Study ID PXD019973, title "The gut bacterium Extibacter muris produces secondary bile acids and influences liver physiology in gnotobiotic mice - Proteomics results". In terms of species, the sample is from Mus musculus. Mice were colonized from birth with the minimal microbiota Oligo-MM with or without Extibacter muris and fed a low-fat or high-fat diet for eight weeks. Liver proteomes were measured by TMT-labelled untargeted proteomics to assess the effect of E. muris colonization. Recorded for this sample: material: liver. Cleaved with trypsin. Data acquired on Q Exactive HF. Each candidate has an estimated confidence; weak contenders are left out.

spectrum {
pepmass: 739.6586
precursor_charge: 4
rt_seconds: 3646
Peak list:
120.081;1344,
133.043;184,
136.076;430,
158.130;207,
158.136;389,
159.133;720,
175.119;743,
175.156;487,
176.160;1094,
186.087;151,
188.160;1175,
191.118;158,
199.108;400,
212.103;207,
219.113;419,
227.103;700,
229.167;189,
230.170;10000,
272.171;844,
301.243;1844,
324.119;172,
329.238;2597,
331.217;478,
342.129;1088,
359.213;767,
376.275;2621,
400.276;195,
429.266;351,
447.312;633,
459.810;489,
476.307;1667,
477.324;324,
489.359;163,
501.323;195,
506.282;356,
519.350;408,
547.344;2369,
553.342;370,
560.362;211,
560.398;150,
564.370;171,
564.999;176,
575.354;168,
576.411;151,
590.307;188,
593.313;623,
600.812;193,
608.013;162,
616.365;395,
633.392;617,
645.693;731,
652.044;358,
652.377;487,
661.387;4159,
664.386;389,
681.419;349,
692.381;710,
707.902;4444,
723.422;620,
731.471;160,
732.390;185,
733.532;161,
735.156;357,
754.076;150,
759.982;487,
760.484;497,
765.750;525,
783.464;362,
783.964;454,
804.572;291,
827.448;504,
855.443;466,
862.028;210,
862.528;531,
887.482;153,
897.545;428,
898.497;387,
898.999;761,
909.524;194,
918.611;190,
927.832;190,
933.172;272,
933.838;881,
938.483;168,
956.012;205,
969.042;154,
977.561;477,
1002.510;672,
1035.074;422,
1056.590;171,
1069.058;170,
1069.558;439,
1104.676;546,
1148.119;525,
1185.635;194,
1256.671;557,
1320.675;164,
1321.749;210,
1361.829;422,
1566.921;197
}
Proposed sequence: [TMT6plex]-VFANPEDC[Carbamidomethyl]AGFGK[TMT6plex]GENAK[TMT6plex]K[TMT6plex]
ID confidence: very strong, 99%
Modifications: a TMT 6/10/11-plex tag on the N-terminus, carbamidomethylation on C8, a TMT 6/10/11-plex tag on K13, a TMT 6/10/11-plex tag on K18 and a TMT 6/10/11-plex tag on K19
Calculated mass: 2954.6096 Da
Explained intensity: 56%
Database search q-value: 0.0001
Protein match: Microsomal glutathione S-transferase 1 (Mgst1, Q91VS7)
Position in protein: 43-61
Neutral mass: 2954.605 Da
Fragment assignments: immonium F (120.081), immonium C(cam) (133.043), whole tag (230.170), a1 (301.243), int. PED-H2O (324.119), b1 (329.238), int. PED (342.129), y1 (376.275), y4²⁺ (459.810), b2 (476.307), a3 (519.350), b3 (547.344), a4 (633.392), y12³⁺ (652.044), y12³⁺ 13C (652.377), b4 (661.387), y7²⁺ (731.471), y2 (733.532), p-H2O⁴⁺ (735.156), y8²⁺ (759.982), y8²⁺ 13C (760.484), y15³⁺ (765.750), y3 (804.572), y17³⁺ (827.448), y10²⁺ (862.028), b6 (887.482), y11²⁺ (897.545), y4 (918.611), y12-NH3²⁺ (969.042), y12²⁺ (977.561), b7 (1002.510), y13²⁺ (1035.074), y6 (1104.676), y15²⁺ (1148.119)